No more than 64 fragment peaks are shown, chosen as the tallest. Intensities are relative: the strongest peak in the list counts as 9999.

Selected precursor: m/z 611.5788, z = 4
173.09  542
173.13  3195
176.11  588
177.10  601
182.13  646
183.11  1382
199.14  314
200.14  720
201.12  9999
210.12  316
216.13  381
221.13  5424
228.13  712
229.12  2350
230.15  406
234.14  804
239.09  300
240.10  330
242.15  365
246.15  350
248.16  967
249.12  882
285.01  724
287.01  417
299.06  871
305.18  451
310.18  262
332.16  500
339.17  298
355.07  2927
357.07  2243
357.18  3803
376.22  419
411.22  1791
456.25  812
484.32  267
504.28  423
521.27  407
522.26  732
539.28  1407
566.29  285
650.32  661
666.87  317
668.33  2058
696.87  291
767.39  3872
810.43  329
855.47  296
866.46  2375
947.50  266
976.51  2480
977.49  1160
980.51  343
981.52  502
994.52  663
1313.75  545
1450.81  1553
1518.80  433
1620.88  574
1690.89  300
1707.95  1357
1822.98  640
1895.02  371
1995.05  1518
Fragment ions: 234.14 (y(2)), 305.18 (y(3)), 376.22 (y(4)), 504.28 (y(5)), 1313.75 (y(13)), 1450.81 (y(14)), 1707.95 (y(17)), 1822.98 (y(18)), 947.50 (y(19)^2), 1995.05 (y(20)), 249.12 (b(2)), 216.13 (y(2)-H2O), 332.16 (b(3)-H2O), 221.13 (a(2))
Candidate peptides:
* TFTVTADSGIHARPATTLVQAASK (0.90)
Modifications: none | Molecular formula: C106H175N31O35 | Calculated monoisotopic mass: 2442.2867 Da | Matched intensity: 21% | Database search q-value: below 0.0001 | From protein: Phosphocarrier protein HPr (ptsH, O69250) | Organism: Priestia megaterium | Measured neutral mass: 2442.286 Da
Another precursor seems to contribute: DIQVVEQYTK, charge 2, m/z 611.82; its peaks: 229.12 (b(2)), 248.16 (y(2)), 357.18 (b(3)), 411.22 (y(3)), 456.25 (b(4)), 539.28 (y(4)), 668.33 (y(5)), 767.39 (y(6)), 866.46 (y(7)), 994.52 (y(8))

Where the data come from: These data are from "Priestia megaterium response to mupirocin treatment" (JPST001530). The sample under study is from Priestia megaterium NBRC 15308 = ATCC 14581. Sample conditions: strain: NBRC 15308 (ATCC 14581). Peptides were produced with trypsin as the protease. The data come from Q Exactive.